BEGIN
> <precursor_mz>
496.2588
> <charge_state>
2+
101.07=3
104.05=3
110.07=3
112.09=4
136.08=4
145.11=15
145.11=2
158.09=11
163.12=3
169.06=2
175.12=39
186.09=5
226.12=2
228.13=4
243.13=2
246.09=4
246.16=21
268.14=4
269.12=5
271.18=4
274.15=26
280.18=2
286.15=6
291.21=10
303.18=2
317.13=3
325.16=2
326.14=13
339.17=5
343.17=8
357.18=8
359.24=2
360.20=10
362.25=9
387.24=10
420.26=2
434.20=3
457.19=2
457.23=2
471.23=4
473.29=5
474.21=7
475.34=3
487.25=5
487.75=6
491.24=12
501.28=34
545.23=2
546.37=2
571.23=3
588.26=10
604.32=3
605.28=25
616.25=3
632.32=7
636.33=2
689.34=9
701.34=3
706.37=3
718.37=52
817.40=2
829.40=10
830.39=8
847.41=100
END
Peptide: (+144.10)-ELNMGQR
Certainty: high
Other possibilities: n/a
Mods: an iTRAQ 4-plex tag on the N-terminus | Chemical formula: C37[13C]3H70N13[15N]O13S | Monoisotopic mass: 990.5038 Da | Precursor mass error: -0.8 ppm | Share of listed intensity explained: 60% | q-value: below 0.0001 | Species: Mus musculus
Fragment ions: 175.12: y1 | 303.18: y2 | 360.20: y3 | 491.24: y4 | 605.28: y5 | 718.37: y6 | 274.15: b1 | 387.24: b2 | 501.28: b3 | 632.32: b4 | 689.34: b5 | 817.40: b6 | 158.09: y1-NH3 | 286.15: y2-NH3 | 343.17: y3-NH3 | 474.21: y4-NH3 | 588.26: y5-NH3 | 701.34: y6-NH3 | 246.16: a1 | 359.24: a2 | 473.29: a3 | 604.32: a4 | 487.25: precursor-H2O 2+ | 487.75: precursor-NH3 2+ | 186.09: int(GQ) | 228.13: int(LN) | 246.09: int(NM) | 317.13: int(MGQ) | 101.07: imm Q | 104.05: imm M | 112.09: imm R-NH3 | 145.11: tag ion

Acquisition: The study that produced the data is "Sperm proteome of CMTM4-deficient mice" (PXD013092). Organism(s): Mus musculus. Sample conditions: material: sperm; itraq mix: Cmtm4 knockout and wild type. The digesting enzyme was trypsin. Spectrometer: Q Exactive.